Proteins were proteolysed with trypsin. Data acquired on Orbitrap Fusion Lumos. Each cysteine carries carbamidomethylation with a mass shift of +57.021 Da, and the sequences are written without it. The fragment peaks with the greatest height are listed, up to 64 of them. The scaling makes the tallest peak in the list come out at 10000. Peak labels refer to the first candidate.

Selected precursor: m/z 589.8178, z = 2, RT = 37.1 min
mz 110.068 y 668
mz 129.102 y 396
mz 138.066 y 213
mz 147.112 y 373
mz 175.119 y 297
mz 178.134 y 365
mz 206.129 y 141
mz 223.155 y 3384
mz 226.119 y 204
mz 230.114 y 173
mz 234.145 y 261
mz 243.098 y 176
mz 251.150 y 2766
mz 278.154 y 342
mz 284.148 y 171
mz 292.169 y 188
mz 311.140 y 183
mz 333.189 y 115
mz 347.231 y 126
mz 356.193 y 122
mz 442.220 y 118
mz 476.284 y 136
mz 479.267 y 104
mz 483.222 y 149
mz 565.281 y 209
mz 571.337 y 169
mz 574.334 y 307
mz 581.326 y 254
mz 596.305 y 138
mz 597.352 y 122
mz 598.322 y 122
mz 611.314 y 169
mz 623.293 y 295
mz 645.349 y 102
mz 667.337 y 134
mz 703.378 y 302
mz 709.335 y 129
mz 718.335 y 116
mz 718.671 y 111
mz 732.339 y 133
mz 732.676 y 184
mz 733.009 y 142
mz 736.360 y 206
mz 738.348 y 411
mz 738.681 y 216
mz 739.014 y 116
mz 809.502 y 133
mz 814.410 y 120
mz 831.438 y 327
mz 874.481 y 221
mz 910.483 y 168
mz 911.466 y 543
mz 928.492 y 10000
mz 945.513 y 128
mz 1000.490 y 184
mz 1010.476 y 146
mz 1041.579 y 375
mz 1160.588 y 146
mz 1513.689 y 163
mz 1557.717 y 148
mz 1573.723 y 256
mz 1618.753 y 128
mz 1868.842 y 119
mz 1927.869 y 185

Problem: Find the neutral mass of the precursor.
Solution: Using (m/z − 1.00728) × 2, the mass is 1177.621 Da.

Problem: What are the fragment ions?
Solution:
y1	175.119
a2	223.155
internal-PQ	226.119
b2	251.150
y3	333.189
internal-PQEQ	483.222
y5	574.334
internal-PQEQL	596.305
y6	703.378
y7-NH3	814.410
y7	831.438
y8-H2O	910.483
y8-NH3	911.466
y8	928.492
y9	1041.579

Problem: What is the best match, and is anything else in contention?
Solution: {"HLPQEQLASR": 0.99}

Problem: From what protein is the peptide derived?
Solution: succinate dehydrogenase (g.20517, A0A1B6EZ12, Cuerna arida), residues 31 to 40.

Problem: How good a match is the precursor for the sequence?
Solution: Theoretical m/z = 589.8175, thus error = +0.6 ppm.

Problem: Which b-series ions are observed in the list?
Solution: b2.

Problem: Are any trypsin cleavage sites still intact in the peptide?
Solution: It has none.